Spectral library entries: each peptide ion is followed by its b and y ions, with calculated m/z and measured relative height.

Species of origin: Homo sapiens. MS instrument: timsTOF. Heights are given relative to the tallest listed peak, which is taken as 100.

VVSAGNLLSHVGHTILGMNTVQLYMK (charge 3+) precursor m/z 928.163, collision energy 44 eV
286.176  73 b3
414.235  100 b5
441.217  59 y3
636.346  81 b13++
649.336  66 y11++
682.359  10 y5
686.870  69 b14++
781.428  32 y6
799.954  69 b16++
824.931  54 y14++
828.465  20 b17++
853.442  28 y15++
1001.531  74 b20++
1015.022  40 y18++
1071.564  52 y19++
1077.605  48 b11
1171.636  60 b23++
1184.580  30 y10
1292.672  42 y24++
1297.664  43 y11

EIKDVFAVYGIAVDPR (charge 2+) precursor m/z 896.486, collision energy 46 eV
272.172  100 y2
486.256  29 b4
557.304  55 y5
585.324  21 b5
670.388  44 y6
727.410  32 y7
732.393  47 b6
803.430  57 b7
890.473  60 y8
902.498  47 b8
989.541  34 y9
1060.579  47 y10
1207.647  62 y11
1306.715  18 y12

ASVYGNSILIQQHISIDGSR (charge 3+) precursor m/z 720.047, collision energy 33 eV
434.199  82 y4
570.791  51 y10++
627.333  58 y11++
634.315  68 y6
683.875  64 y12++
740.418  58 y13++
747.400  49 y7
783.934  100 y14++
792.389  34 b8
840.955  91 y15++
869.466  42 y16++
884.458  38 y8
950.997  49 y17++
1000.532  100 y18++

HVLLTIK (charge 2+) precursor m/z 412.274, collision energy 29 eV
237.135  30 b2
260.197  13 y2
350.219  100 b3
361.245  38 y3
463.303  28 b4
474.329  21 y4
564.350  9 b5
587.413  32 y5
686.481  8 y6

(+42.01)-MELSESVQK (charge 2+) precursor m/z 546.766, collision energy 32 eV
275.171  76 y2
303.101  40 b2
374.240  35 y3
461.272  32 y4
503.217  29 b4
590.314  21 y5
677.346  37 y6
790.430  100 y7
919.473  81 y8

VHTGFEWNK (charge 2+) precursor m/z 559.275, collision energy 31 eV
237.135  76 b2
338.182  89 b3
447.235  99 y3
542.272  31 b5
576.278  80 y4
671.315  12 b6
723.346  24 y5
780.367  100 y6
857.394  84 b7
881.415  75 y7
971.437  55 b8
1018.474  82 y8